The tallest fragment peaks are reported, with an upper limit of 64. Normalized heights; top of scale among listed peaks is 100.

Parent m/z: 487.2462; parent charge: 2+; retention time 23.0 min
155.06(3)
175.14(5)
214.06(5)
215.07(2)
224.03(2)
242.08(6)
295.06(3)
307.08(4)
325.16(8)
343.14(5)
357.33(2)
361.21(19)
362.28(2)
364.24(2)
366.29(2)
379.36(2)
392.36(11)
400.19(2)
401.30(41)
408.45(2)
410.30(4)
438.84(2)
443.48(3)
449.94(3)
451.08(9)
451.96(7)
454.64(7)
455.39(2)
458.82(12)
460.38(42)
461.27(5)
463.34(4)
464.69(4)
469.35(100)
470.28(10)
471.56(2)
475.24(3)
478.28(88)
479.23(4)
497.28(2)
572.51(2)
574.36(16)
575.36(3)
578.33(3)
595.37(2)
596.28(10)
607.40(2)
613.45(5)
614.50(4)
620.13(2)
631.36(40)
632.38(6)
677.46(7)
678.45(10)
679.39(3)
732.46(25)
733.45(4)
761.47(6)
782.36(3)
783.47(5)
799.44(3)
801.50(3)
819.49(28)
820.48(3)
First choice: GPSTGNVWR [confident]
Modified residues: none; Monoisotopic mass: 972.4777 Da; Precursor error: +0.1 ppm; Backbone bonds with an ion: 8 of 8; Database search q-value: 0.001; Observed mass: 972.478 Da; Order taken from the database: none
Peak annotations:
478.28 parent-H2O++
460.38 y3
401.30 y7-H2O++
631.36 y5
819.49 y7
732.46 y6
361.21 y2
574.36 y4
458.82 y8++
596.28 b7-NH3
325.16 b4-H2O
632.38 y5 M+1
242.08 b3
175.14 y1
214.06 a3
461.27 y3 M+1
733.45 y6 M+1
801.50 y7-H2O
820.48 y7 M+1
575.36 y4 M+1
799.44 b8
155.06 b2
782.36 b8-NH3
400.19 b5
362.28 y2 M+1
497.28 b6-NH3
595.37 b7-H2O

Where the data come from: The proteins underwent trypsin digestion. Which instrument and fragmentation? LTQ Orbitrap Velos and CID. Fragments were measured at unit resolution, so match them within 0.5 m/z.